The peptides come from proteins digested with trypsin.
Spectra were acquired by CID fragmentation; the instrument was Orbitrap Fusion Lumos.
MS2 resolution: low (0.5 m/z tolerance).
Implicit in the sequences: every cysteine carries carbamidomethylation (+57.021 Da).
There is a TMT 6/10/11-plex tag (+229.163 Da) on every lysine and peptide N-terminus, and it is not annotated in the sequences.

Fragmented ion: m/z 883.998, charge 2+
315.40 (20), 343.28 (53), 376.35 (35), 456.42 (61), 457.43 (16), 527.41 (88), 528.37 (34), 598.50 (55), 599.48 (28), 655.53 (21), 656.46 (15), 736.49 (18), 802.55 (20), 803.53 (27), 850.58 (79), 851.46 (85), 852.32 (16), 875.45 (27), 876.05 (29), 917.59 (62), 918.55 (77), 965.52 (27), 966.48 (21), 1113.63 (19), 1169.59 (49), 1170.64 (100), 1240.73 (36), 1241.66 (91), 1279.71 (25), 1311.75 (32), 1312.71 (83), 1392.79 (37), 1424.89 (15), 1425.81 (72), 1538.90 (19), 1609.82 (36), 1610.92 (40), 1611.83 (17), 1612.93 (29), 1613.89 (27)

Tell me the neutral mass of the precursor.
Neutral mass = 2 × (m/z − 1.00728) = 1765.981 Da.

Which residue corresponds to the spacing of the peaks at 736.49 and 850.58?
Taking the difference yields 114.09, in agreement with asparagine (N), residue mass 114.04.

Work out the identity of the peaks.
y1 +K	376.35
y4 +SCI	736.49
y5 +N	850.58
y6 +D	965.52
y8 +GF	1169.59
y9 +A	1240.73
y10 +A	1311.75
y11 +L	1424.89
b1 +L	343.28
b2 +L	456.42
b3 +A	527.41
b4 +A	598.50
b5 +G	655.53
b6 +F	802.55
b7 +D	917.59
a1	315.40
b2 iso1	457.43
b3 iso1	528.37
b4 iso1	599.48
y6 iso1	966.48

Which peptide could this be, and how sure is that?
#1 LLAAGFDNSCIK (very strong)